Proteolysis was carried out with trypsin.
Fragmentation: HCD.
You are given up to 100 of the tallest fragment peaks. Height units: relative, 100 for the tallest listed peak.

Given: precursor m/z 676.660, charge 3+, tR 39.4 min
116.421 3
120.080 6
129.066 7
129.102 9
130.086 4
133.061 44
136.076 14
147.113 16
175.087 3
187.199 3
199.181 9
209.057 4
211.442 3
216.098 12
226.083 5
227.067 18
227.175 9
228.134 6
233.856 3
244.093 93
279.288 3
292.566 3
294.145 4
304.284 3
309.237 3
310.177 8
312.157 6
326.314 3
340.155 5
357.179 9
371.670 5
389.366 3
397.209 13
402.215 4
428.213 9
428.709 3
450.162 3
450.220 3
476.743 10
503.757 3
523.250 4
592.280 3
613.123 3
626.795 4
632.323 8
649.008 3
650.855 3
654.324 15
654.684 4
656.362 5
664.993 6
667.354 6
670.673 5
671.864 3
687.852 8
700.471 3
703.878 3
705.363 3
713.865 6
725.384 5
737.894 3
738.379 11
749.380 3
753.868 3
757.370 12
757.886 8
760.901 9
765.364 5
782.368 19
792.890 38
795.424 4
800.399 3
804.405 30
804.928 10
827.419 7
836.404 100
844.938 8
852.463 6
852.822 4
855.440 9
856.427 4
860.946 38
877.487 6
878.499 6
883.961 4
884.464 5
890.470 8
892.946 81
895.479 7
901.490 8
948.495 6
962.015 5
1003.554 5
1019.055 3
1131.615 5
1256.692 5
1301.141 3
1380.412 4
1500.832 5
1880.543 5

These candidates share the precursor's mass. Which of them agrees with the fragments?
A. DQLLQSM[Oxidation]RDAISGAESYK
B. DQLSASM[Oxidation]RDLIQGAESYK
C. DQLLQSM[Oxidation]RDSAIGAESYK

Selected: B, DQLSASM[Oxidation]RDLIQGAESYK. Matches among the b and y ions: 7 for A, 10 for B and 7 for C.

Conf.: near certain, 99%
Explained peaks: 147.11 (y1); 310.18 (y2); 397.21 (y3); 782.37 (y7); 757.37 (y13^2); 792.89 (y14^2); 836.40 (y15^2); 892.95 (y16^2); 244.09 (b2); 357.18 (b3); 129.10 (y1-H2O); 130.09 (y1-NH3); 804.41 (y15-CH4SO^2); 860.95 (y16-CH4SO^2); 226.08 (b2-H2O); 227.07 (b2-NH3); 340.16 (b3-NH3); 216.10 (a2); 129.07 (internal GA); 199.18 (internal LI-CO); 227.18 (internal LI); 136.08 (imm(Y))